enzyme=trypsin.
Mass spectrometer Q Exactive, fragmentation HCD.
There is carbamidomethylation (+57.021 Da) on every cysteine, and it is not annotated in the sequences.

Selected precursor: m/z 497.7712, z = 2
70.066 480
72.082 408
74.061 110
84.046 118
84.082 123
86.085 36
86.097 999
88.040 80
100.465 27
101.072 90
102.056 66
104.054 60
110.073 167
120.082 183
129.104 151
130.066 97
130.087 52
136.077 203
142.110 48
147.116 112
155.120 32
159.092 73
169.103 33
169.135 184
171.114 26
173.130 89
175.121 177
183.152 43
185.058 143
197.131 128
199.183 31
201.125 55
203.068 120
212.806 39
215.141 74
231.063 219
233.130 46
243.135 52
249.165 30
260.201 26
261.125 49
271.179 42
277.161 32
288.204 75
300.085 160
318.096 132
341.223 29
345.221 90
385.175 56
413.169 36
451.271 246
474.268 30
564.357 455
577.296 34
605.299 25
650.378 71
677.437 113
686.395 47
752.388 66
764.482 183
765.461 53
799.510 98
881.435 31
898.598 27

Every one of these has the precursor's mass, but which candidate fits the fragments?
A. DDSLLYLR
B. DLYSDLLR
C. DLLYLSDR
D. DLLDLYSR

Answer: A
Matched b and y ions per candidate: 7 for A, 2 for B, 1 for C and 1 for D.

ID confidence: high
Annotation: 175.121 y1, 288.204 y2, 451.271 y3, 564.357 y4, 677.437 y5, 231.063 b2, 318.096 b3, 271.179 y2-NH3, 300.085 b3-H2O, 413.169 b4-H2O, 88.040 a1, 203.068 a2, 173.130 int SL-CO, 201.125 int SL, 86.097 immonium L/I, 136.077 immonium Y